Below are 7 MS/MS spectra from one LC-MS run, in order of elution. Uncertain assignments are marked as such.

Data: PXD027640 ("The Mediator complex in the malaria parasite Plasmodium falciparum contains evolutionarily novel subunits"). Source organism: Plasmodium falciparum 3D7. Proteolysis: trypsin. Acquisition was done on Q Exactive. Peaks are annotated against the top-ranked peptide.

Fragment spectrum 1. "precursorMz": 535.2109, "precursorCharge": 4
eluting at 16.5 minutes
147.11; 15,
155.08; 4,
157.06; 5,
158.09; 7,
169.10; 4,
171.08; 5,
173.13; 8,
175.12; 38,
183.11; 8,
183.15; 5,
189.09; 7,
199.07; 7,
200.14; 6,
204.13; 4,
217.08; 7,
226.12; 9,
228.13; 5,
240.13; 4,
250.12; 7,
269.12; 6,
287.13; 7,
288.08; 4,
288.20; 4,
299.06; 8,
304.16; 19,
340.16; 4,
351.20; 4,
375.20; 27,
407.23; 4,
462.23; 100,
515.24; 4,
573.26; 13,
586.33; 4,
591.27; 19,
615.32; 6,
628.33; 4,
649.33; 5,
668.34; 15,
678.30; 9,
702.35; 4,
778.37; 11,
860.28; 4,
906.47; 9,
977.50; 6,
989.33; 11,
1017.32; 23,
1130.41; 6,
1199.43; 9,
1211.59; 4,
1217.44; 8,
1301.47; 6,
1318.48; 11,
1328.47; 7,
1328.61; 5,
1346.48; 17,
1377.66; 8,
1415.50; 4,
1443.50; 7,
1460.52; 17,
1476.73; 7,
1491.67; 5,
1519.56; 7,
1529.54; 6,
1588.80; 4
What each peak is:
y1	175.12
y2	304.16
y3	375.20
y4	462.23
y5	591.27
y6	678.30
b9	1017.32
b10	1130.41
b11	1217.44
b12	1346.48
b13	1460.52
y1-NH3	158.09
y2-NH3	287.13
y5-H2O	573.26
b11-H2O	1199.43
b12-H2O	1328.47
b13-NH3	1443.50
b14-H2O	1529.54
a9	989.33
a12	1318.48
SE-CO internal	189.09
SE-H2O internal	199.07
SE internal	217.08
Peptide: NSENFGNSEISENSESAER and a calcium ion in place of two protons (+37.947 Da), position not fixed by the fragments (confidence 0.90)

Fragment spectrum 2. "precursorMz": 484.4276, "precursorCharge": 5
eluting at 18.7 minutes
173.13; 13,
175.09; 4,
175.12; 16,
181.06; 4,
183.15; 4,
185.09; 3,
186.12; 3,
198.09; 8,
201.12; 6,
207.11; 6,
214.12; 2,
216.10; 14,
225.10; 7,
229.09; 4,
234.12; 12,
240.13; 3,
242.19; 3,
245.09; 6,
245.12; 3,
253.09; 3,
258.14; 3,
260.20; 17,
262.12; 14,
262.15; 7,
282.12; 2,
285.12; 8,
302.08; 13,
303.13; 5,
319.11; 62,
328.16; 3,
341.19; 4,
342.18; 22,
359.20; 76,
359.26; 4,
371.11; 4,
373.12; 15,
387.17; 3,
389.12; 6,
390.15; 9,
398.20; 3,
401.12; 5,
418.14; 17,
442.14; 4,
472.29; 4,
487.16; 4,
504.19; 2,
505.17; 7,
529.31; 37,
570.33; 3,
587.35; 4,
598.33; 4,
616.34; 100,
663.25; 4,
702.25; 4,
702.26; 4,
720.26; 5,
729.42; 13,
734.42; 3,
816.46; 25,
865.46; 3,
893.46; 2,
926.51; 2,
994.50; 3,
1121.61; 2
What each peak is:
y2	260.20
y3	359.26
y5	587.35
y6	734.42
y7	865.46
y8	994.50
b2	262.12
y2-H2O	242.19
y5-NH3	570.33
y6-NH3^2+	359.20
b2-NH3	245.09
a2	234.12
SHG internal	282.12
NNV internal	328.16
Peptide: FNFSHGSHEDHKEMFNNVLK picked at isotope +1 (confidence 0.90)
Formula: C107H153N31O32S; Matched intensity: 23%; Bonds covered: 7 of 19

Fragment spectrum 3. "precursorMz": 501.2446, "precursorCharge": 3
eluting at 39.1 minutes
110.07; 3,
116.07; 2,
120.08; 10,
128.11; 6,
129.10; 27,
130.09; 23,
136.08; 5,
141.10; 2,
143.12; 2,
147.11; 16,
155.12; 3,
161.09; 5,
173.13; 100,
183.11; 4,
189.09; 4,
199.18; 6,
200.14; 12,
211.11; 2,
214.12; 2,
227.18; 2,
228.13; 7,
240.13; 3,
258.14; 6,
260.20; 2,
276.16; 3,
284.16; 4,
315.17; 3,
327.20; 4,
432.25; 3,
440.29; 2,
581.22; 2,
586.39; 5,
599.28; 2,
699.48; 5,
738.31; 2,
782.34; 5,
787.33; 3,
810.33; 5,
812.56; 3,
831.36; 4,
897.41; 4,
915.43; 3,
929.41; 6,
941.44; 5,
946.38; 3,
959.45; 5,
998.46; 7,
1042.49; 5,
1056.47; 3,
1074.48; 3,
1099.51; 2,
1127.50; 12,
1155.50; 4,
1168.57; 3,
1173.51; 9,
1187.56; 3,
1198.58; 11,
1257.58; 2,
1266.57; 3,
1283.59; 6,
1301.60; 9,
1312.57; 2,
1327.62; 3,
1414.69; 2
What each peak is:
y1	147.11
y2	276.16
y4	432.25
y9	1074.48
y10	1187.56
y11	1301.60
y12	1414.69
b3	315.17
b5	581.22
b7	810.33
b10	1127.50
y1-H2O	129.10
y1-NH3	130.09
y2-H2O	258.14
y9-H2O	1056.47
y11-H2O	1283.59
b2-H2O	183.11
a2	173.13
a7	782.34
a10	1099.51
LN-CO internal	200.14
LN internal	228.13
immonium F	120.08
Peptide: SLNLDTQFLGVEK, carrying a calcium ion in place of two protons (+37.947 Da) at an undetermined site (confidence 0.90)

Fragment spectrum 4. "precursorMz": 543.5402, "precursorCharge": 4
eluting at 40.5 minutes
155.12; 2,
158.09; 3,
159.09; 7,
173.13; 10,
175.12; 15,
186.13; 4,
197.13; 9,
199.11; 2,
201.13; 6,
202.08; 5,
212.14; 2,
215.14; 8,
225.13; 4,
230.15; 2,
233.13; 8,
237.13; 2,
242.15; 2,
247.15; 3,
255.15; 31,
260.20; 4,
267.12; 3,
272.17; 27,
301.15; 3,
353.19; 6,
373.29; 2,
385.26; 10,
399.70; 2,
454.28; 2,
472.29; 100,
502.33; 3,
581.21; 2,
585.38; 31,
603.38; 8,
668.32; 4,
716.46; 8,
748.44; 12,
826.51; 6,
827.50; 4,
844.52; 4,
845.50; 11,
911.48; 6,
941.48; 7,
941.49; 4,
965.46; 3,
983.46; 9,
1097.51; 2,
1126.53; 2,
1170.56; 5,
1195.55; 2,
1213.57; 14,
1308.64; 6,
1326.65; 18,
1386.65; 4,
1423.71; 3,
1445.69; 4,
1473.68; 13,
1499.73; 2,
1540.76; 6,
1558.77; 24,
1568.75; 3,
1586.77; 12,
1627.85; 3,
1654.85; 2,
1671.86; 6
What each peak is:
y1	175.12
y2	272.17
y3	385.26
y4	472.29
y5	585.38
y6	748.44
y7	845.50
b2	201.13
b9	983.46
b10	1097.51
b12	1326.65
b13	1423.71
b14	1586.77
y1-NH3	158.09
y2-NH3	255.15
y4-H2O	454.28
b9-H2O	965.46
b12-H2O	1308.64
b14-H2O	1568.75
b17-H2O^2+	941.48
a2	173.13
a14	1558.77
SN internal	202.08
TK-H2O internal	212.14
TK internal	230.15
VF internal	247.15
SNV internal	301.15
Peptide: LSNVFVIGDNTKPYISLPR with a potassium ion in place of a proton (+37.956 Da); the site is not settled (confidence 0.90)

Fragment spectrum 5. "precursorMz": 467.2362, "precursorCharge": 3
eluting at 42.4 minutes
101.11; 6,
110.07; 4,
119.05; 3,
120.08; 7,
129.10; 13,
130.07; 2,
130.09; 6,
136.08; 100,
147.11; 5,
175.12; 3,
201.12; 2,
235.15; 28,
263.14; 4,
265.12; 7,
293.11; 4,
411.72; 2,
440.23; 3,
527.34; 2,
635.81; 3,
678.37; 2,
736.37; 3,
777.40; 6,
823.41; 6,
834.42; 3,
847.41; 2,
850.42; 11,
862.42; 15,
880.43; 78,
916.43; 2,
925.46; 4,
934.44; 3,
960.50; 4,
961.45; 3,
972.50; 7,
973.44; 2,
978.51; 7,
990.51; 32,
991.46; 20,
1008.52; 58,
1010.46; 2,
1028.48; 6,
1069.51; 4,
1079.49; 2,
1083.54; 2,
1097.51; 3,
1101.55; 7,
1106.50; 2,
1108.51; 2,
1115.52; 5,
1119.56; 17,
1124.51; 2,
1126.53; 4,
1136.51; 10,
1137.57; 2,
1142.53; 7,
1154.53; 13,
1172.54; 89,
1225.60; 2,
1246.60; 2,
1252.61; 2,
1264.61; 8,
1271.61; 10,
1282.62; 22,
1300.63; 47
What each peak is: none made
Peptide: no reliable match

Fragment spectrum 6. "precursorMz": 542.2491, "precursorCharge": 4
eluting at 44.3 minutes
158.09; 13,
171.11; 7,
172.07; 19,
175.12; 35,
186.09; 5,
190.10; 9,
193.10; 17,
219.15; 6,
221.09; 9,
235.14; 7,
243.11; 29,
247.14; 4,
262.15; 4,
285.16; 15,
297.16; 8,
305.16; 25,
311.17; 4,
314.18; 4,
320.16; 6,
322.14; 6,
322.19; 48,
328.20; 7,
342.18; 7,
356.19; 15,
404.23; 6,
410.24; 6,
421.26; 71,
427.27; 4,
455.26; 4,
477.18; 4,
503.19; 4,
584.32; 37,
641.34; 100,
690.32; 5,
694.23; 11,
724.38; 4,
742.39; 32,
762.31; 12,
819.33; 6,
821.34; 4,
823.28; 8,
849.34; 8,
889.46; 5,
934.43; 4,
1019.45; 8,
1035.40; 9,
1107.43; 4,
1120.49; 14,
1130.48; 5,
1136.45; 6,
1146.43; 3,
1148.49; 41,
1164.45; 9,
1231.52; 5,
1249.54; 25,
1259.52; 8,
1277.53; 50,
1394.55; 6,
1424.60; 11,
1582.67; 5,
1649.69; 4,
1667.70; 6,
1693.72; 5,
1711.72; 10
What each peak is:
y1	175.12
y2	322.19
y3	421.26
y4	584.32
y5	641.34
y6	742.39
y7	889.46
y15	1711.72
b2	171.11
b3	285.16
b4	356.19
b5	455.26
b8	762.31
b9	849.34
b11	1019.45
b12	1148.49
b13	1277.53
b14	1424.60
b16	1582.67
y1-NH3	158.09
y2-NH3	305.16
y3-NH3	404.23
y6-H2O	724.38
y15-H2O	1693.72
b12-H2O	1130.48
b13-H2O	1259.52
a4	328.20
a5	427.27
a9	821.34
a12	1120.49
a13	1249.54
GN internal	172.07
NA internal	186.09
GY-CO internal	193.10
VF-CO internal	219.15
GY internal	221.09
GNA internal	243.11
VF internal	247.14
GYV internal	320.16
TGY internal	322.14
GNAV internal	342.18
Peptide: IGNAVPGDSIGEEFTGYVFR and a calcium ion in place of two protons (+37.947 Da), position not fixed by the fragments (confidence 0.90)

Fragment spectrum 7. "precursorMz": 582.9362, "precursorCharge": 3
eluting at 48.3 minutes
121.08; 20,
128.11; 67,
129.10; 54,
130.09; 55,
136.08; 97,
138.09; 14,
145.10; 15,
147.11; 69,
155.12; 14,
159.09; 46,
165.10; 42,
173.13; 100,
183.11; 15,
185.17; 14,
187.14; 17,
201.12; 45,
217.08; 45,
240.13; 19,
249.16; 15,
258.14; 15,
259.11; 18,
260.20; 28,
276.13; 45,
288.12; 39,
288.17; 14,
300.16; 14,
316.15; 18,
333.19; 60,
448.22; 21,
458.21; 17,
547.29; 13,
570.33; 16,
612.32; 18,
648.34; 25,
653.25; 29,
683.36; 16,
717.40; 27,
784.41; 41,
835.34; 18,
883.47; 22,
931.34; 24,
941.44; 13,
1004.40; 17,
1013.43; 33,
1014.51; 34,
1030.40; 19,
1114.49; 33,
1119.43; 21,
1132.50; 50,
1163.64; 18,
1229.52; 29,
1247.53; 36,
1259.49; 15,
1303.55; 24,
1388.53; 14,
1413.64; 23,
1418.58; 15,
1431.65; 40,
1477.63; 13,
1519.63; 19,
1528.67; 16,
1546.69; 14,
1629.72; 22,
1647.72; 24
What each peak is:
y1	147.11
y2	260.20
y4	570.33
y5	717.40
y8	1132.50
y9	1247.53
y11	1431.65
y12	1546.69
y13	1647.72
b2	201.12
b3	316.15
b9	1030.40
y1-H2O	129.10
y1-NH3	130.09
y8-H2O	1114.49
y9-H2O	1229.52
y11-H2O	1413.64
y12-H2O	1528.67
y13-H2O	1629.72
b2-H2O	183.11
a2	173.13
TD internal	217.08
TDA internal	288.12
DAI internal	300.16
FFY internal	458.21
immonium Y	136.08
Peptide: VTDAIDVYDFFYIK plus a calcium ion in place of two protons (+37.947 Da), site not determined (confidence 0.90)